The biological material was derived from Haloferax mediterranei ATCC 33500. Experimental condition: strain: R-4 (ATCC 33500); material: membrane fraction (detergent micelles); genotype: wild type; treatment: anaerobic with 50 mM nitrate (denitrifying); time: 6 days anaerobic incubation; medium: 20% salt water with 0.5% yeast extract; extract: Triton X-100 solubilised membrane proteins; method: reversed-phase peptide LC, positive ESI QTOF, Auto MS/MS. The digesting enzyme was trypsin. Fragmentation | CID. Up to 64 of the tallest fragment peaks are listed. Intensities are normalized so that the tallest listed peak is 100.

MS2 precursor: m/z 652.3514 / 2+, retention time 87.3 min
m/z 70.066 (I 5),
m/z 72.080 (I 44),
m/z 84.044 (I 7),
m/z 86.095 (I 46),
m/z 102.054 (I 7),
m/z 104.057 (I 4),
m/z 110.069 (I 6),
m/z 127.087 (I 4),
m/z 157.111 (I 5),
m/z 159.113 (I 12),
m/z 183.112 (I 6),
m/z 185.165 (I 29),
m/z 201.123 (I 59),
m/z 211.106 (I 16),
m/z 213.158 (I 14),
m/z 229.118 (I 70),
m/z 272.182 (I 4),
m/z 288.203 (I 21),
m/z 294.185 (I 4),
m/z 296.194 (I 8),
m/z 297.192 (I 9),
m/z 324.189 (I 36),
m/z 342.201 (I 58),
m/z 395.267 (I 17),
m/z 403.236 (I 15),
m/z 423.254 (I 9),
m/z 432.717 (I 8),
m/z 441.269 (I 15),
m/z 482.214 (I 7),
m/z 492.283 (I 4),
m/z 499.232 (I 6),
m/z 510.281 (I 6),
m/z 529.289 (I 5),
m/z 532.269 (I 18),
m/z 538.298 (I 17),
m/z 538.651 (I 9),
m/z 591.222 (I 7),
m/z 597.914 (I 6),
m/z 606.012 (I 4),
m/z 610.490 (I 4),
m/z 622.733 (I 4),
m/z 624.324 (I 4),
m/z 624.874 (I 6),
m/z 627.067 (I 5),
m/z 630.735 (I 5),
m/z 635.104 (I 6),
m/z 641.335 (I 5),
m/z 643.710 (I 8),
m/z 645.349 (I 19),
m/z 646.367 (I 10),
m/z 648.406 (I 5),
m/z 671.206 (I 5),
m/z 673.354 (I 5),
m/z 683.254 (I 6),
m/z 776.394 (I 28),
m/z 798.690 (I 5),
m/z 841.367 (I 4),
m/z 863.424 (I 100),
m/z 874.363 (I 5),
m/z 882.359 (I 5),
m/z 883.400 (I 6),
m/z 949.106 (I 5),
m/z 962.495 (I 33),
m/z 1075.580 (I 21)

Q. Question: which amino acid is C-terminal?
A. Arginine (R).

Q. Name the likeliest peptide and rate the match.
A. EVLVSMIEDIR (very strong, 99%)

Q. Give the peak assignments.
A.
288.203: y2+ +IR
403.236: y3+ +D
532.269: y4+ +E
645.349: y5+ +I
776.394: y6+ +M
863.424: y7+ +S
962.495: y8+ +V
1075.580: y9+ +L
538.298: y9++
229.118: b2+ +EV
342.201: b3+ +L
441.269: b4+ +V
529.289: y9-H2O++
211.106: b2-H2O+
324.189: b3-H2O+
423.254: b4-H2O+
641.335: b6-H2O+
102.054: a1+
201.123: a2+
185.165: internal VL-CO
213.158: internal VL
72.080: Imm-V
84.044: Imm-E-H2O
86.095: Imm-L/I

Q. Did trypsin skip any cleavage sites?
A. None were missed.